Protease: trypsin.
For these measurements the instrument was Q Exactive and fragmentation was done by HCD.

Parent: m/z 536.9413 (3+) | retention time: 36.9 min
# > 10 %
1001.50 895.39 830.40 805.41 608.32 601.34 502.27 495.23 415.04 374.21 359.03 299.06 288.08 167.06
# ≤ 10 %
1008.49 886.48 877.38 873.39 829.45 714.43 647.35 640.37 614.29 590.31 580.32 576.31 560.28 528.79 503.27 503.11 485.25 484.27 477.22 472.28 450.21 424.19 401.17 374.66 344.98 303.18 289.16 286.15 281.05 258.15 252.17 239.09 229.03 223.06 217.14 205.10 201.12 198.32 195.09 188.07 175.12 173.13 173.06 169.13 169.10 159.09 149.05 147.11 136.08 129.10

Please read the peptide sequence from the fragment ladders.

The precursor m/z of 536.9413 at charge 3+ translates to a neutral mass of 1607.802 Da.

We read the y series from the C-terminus, starting from water plus a proton (19.018):
y1 175.12: +156.10 = R
y2 303.18: +128.06 = Q
y3 374.21: +71.03 = A
y4 502.27: +128.06 = Q
y5 601.34: +99.07 = V
y6 714.43: +113.09 = L/I
y7 829.45: +115.02 = D
y8 886.48: +57.03 = G
y9 1001.50: +115.02 = a gap consistent with D
Delta (MH+ - last y): 607.31 = a gap (residues unknown)

We read the b series from the N-terminus, starting from a proton (1.007):
b2 195.09: +194.08 = perhaps G + H (order unknown)
b? 424.19: +229.10 = perhaps Q + T (order unknown)
b? 495.23: +71.04 = A
b? 608.32: +113.09 = L/I
b? 895.39: +287.07 = a gap (residues unknown)
b? 1008.49: +113.10 = L/I

Putting the steps together: [194.08 Da][229.10 Da]AL[115.02 Da]GDLVQAQR. This is not a full sequence. Read L as L or I.

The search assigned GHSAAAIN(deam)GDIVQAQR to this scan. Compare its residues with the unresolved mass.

GH accounts for the 194.08 gap (calc. 194.080).
SAA accounts for the 229.10 gap (calc. 229.106).
N(deam) accounts for the 115.02 gap (calc. 115.027).
The whole peptide comes to 1607.802 Da, against 1607.802 measured.

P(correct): 99%
Fragment assignments: 173.06: internal-N(deam)G; 175.12: y1; 195.09: b2; 286.15: y2-NH3; 288.08: internal-N(deam)GD; 303.18: y2; 374.21: y3; 401.17: internal-IN(deam)GD; 424.19: b5; 477.22: b6-H2O; 484.27: y4-H2O; 485.25: y4-NH3; 495.23: b6; 502.27: y4; 580.32: a7; 590.31: b7-H2O; 601.34: y5; 608.32: b7; 714.43: y6; 829.45: y7; 877.38: b10-H2O; 886.48: y8; 895.39: b10; 1001.50: y9; 1008.49: b11